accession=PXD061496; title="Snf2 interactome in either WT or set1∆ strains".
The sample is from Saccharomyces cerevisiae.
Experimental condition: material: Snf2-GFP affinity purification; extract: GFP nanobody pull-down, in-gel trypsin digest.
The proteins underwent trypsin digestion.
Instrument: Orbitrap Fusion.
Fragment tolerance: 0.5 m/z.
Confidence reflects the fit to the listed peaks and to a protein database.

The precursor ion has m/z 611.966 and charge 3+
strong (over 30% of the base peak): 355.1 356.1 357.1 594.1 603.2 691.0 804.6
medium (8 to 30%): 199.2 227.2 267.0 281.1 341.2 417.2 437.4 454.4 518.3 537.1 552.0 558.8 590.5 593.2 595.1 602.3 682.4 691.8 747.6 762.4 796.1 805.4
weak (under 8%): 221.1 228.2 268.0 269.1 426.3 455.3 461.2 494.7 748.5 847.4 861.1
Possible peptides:
  LLNLYNDN(+0.98)NKNNNNR (confidence 0.25)
  LLNLYN(+0.98)DNNKNNNNR (confidence 0.20)
  LLNLYNDNNKNNNN(+0.98)R (confidence 0.15)
  LLNLYNDNNKNN(+0.98)NNR (confidence 0.15)
  other (confidence 0.25)
Too few site-determining ions to place the modification firmly.
Precursor neutral mass: 1832.876 Da
Fragment matches (best match):
| m/z | ion |
|---|---|
| 199.2 | a2 |
| 227.2 | b2 |
| 341.2 | b3 |
| 426.3 | a4 |
| 437.4 | y7^2 or b4-NH3 |
| 454.4 | b4 |
| 461.2 | y11^3 |
| 494.7 | y8^2 |
| 602.3 | b10^2 |
| 691.0 | y11^2 |
| 747.6 | y12^2 |
| 804.6 | y13^2 |
| 861.1 | y14^2 |